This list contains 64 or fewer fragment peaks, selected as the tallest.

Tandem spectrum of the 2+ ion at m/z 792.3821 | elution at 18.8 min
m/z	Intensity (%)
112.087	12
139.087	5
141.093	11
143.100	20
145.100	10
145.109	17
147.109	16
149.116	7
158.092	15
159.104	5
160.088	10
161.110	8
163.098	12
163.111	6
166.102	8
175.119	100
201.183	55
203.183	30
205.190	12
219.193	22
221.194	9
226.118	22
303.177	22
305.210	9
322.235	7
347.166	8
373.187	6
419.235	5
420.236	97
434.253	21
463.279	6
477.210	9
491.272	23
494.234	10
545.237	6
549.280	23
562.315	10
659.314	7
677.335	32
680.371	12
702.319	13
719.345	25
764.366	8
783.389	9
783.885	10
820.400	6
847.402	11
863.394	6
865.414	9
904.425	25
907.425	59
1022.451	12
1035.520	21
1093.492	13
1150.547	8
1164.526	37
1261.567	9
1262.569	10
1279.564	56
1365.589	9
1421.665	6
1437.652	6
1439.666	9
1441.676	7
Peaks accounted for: 175.12 is y1+ +R; 347.17 is y3+ +GD; 494.23 is y4+ +F; 719.35 is y6+ +PQ; 820.40 is y7+ +T; 907.43 is y8+ +S; 1022.45 is y9+ +D; 1093.49 is y10+ +A; 1164.53 is y11+ +A; 420.24 is b1+ +(+304.21)-D; 491.27 is b2+ +A; 562.32 is b3+ +A; 677.34 is b4+ +D; 764.37 is b5+ +S; 865.41 is b6+ +T; 158.09 is y1-NH3+; 477.21 is y4-NH3+; 702.32 is y6-NH3+; 847.40 is b6-H2O+; 463.28 is a2+; 783.39 is p-H2O++; 783.89 is p-NH3++; 226.12 is internal PQ; 373.19 is internal PQF; 545.24 is internal PQFGD; 112.09 is immonium R-NH3; 305.21 is tag ion
Candidates:
1. (+304.21)-DAADSTPQFGDR (prob. 99%)
Calculated mass: 1582.7530 Da
Precursor mass error: -2.1 ppm
Cleavages seen: 9 of 11
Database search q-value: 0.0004
Protein: Delta-aminolevulinic acid dehydratase (hemB, B0JQT0)
Protein positions: 209-220
Protein's organism: Microcystis aeruginosa
Order taken from the database: P7-Q8, G10-D11

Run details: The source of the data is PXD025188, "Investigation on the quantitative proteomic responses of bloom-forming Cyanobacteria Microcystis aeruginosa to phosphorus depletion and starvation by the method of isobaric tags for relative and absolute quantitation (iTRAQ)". The sample was sourced from Microcystis aeruginosa. The study asks how phosphorus limitation changes the proteome of the bloom-forming cyanobacterium Microcystis aeruginosa FACHB-905 and its microcystin production. Cultures were grown for 7 days at 5.4, 0.054 or 0 mg/L phosphorus, and biological replicates were combined in one 8-plex iTRAQ experiment. The runs are the 15 SCX fractions of that single labelled mixture. Cells ground in liquid nitrogen, TCA/acetone precipitation, SDT lysis, FASP trypsin digestion, 8-plex iTRAQ labelling, pooled, SCX fractionation into 15 fractions, C18 nanoLC-MS/MS (60 min) on Q Exactive, positive mode, top-10 HCD. Recorded for this sample: strain: FACHB-905; material: cells; medium: BG-11 with varied phosphorus; time: 7 days; mixed conditions: phosphorus 5.4 mg/L (2 replicates), 0.054 mg/L (3 replicates), 0 mg/L (3 replicates); fraction: SCX fraction 5. For digestion, trypsin was used. MS instrument: Q Exactive HF | fragmentation: HCD.